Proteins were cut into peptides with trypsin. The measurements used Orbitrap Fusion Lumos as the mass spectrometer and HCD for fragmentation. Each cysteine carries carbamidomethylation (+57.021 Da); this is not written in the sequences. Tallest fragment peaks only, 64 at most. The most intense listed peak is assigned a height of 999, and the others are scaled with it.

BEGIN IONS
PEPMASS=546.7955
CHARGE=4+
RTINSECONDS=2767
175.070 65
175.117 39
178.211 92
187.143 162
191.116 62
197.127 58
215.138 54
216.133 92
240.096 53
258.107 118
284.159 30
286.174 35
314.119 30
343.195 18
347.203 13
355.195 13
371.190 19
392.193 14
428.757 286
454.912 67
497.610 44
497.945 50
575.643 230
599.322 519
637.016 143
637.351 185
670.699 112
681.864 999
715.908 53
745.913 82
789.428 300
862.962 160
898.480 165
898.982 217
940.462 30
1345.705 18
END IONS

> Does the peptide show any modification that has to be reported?
None to report.

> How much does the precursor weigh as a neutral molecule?
2183.153 Da, i.e. (m/z − 1.00728) × 4.

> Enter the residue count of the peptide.
Peptide length = 19 residues.

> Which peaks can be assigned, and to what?
| m/z | ion |
|---|---|
| 175.070 | b2 |
| 175.117 | y1 |
| 187.143 | internal TL-CO |
| 197.127 | internal TL-H2O |
| 215.138 | internal TL |
| 216.133 | internal SK |
| 258.107 | b3-H2O |
| 286.174 | y7+++ |
| 371.190 | b4-H2O |
| 392.193 | internal PFF |
| 428.757 | y7++ |
| 454.912 | y11+++ |
| 497.610 | y12+++ |
| 497.945 | y12+++ isotope |
| 575.643 | y14+++ |
| 599.322 | y15+++ |
| 637.016 | y16+++ |
| 637.351 | y16+++ isotope |
| 670.699 | y17+++ |
| 681.864 | y11++ |
| 745.913 | y12++ |
| 789.428 | y13++ |
| 862.962 | y14++ |
| 898.480 | y15++ |
| 898.982 | y15++ isotope |
| 1345.705 | y11-NH3 |

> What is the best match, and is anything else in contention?
1. SSTLAFSKPFFDQGLLNRR (99%)

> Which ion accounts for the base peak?
The signal at m/z 681.864 corresponds to y11++, namely the last 11 residues (PFFDQGLLNRR), charge 2+.

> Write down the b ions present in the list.
b2.

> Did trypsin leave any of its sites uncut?
1 found, after R18.

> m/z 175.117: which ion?
Peak at m/z 175.117, assigned y1: the last residue (R), charge 1+.